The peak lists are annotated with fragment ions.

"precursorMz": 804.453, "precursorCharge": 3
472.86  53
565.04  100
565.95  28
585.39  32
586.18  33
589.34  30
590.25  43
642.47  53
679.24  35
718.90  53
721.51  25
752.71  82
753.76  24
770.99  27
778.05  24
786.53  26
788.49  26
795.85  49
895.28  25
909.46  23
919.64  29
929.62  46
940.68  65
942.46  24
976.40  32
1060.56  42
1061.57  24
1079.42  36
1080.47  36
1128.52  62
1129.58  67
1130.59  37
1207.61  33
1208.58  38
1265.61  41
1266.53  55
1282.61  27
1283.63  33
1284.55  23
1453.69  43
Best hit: none found
Observed mass: 2410.337 Da

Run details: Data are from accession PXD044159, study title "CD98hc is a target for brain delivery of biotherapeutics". The sample material stems from Homo sapiens. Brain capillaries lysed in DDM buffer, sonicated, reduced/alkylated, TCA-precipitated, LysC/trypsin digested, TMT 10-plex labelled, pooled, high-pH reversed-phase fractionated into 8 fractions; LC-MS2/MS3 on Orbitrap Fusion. Proteins were digested with trypsin. The mass spectrometer used was Orbitrap Fusion, with CID as the fragmentation method. Fragment masses are of low resolution, good to about 0.5 m/z.